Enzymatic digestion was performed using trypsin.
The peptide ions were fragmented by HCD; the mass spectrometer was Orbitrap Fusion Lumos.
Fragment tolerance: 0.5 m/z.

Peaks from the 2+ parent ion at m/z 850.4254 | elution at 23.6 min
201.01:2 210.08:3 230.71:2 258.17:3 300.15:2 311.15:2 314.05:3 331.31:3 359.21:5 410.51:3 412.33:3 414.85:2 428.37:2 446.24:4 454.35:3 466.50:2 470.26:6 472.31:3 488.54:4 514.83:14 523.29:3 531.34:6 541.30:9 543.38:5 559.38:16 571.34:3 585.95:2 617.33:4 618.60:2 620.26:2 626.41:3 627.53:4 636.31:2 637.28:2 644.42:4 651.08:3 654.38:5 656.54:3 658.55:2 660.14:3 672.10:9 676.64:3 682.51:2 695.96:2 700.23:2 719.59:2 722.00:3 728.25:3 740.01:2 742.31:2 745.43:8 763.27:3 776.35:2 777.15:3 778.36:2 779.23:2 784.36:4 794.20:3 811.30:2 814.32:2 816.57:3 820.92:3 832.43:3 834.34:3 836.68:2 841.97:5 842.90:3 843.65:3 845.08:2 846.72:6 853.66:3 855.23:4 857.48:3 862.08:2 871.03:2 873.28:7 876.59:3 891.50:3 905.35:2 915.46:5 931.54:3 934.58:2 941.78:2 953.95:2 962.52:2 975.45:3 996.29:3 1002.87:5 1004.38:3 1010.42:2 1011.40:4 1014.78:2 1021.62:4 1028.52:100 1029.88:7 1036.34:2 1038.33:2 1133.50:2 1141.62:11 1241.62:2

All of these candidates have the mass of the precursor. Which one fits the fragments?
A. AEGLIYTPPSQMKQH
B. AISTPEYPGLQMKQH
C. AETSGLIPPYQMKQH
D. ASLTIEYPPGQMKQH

Option: C; peptide: AETSGLIPPYQMKQH.

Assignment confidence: 99%
Ion assignments:
m/z 201.01: b2+
m/z 412.33: y3+
m/z 446.24: b5+
m/z 514.83: y8++
m/z 531.34: a6+
m/z 541.30: b6-H2O+
m/z 543.38: y4+
m/z 559.38: b6+
m/z 672.10: b7+
m/z 834.34: y6+
m/z 931.54: y7+
m/z 1028.52: y8+
m/z 1141.62: y9+